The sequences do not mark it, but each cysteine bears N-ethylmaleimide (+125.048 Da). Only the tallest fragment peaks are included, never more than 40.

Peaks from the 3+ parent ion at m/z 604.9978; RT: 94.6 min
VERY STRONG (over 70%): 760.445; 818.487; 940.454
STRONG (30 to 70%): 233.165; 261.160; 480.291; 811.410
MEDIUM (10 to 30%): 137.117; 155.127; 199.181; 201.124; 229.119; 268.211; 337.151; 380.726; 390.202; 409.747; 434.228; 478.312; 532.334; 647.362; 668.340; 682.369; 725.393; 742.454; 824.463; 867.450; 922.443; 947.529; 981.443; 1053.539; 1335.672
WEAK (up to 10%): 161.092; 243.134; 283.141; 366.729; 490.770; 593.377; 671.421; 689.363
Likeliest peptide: VEK(+8.01)IPGGAIEESCVLK(+8.01)
Reliability: 99%
Elemental formula: C67[13C]12H133N15[15N]4O26S
Precursor error: +2.3 ppm
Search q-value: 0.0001
Protein match: T-complex protein 1 subunit gamma (CCT3, P48605)
Position in protein: 203-218
Species: Drosophila melanogaster
Precursor neutral mass: 1811.972 Da
Peak identities: 940.454 (y(7)+), 760.445 (b(8)+), 811.410 (y(6)+), 682.369 (y(5)+), 137.117 (y(1)-H2O+), 668.340 (y(12)++), 922.443 (y(7)-H2O+), 155.127 (y(1)+), 1053.539 (y(8)+), 478.312 (b(4)+), 201.124 (a(2)+), 268.211 (y(2)+), 229.119 (b(2)+), 380.726 (b(8)++), 1335.672 (y(12)+), 243.134 (IE internal), 283.141 (PGGA internal)

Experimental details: Sample species: Drosophila melanogaster. Recorded for this sample: strain: S2R+; material: cells; silac mix: Hakai knockdown (heavy) vs lacZ control knockdown (light), forward. The sample was digested using trypsin. These are HCD spectra acquired on Q Exactive Plus.